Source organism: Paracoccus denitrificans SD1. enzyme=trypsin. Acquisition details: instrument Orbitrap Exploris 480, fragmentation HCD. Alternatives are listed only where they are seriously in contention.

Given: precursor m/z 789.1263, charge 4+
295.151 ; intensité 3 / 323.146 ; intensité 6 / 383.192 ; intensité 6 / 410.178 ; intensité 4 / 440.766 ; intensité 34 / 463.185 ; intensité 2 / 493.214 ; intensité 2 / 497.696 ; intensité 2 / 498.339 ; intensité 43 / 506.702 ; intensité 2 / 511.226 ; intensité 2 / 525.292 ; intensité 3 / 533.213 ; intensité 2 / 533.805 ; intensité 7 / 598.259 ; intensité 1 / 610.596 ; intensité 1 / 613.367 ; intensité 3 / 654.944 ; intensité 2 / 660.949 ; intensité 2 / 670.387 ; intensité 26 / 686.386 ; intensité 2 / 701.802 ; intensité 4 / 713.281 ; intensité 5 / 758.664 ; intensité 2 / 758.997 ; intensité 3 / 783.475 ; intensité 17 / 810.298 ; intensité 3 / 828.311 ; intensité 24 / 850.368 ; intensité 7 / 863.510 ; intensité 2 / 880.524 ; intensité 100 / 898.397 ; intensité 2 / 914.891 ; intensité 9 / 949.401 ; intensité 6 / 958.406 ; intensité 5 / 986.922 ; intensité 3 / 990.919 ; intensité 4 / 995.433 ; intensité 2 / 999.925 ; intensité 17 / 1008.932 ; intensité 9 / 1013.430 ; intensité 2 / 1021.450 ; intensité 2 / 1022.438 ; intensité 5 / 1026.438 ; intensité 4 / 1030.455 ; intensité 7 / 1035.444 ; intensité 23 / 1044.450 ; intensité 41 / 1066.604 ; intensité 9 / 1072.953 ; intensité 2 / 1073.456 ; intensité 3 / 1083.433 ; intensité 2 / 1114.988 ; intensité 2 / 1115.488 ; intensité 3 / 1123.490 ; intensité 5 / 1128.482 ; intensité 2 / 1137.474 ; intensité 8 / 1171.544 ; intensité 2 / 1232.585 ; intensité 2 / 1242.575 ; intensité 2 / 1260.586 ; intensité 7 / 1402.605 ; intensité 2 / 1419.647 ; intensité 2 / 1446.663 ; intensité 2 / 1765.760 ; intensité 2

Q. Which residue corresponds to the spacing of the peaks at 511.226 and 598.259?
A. The gap comes to 87.033. The residue that fits is serine (S), residue mass 87.032.

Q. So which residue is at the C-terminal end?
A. R (arginine).

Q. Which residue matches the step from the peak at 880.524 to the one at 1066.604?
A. The gap equals 186.080 and corresponds to tryptophan (W), which has a residue mass of 186.079.

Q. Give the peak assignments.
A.
498.339,y4
613.367,y5
670.387,y6
783.475,y7
880.524,y8
440.766,y8++
1066.604,y9
533.805,y9++
323.146,b4
410.178,b5
511.226,b6
598.259,b7
713.281,b8
828.311,b9
463.185,b10++
506.702,b11++
1083.433,b12
1402.605,b14
701.802,b14++
850.368,b17++
914.891,b18++
958.406,b19++
1008.932,b20++
1044.450,b21++
758.664,b22+++
525.292,y9-NH3++
493.214,b6-H2O
810.298,b9-H2O
497.696,b11-H2O++
533.213,b12-H2O++
949.401,b19-H2O++
999.925,b20-H2O++
1035.444,b21-H2O++
1128.482,b22-H2O++
295.151,a4
383.192,internal PLGD
758.997,b22+++ isotope

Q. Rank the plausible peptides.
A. AGGHSTSDDPSAYRPAEESTAWPLGDPILR
Posterior probability: 99%

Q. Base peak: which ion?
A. m/z 880.524 is identified as y8, representing the last 8 residues (PLGDPILR), charge 1+.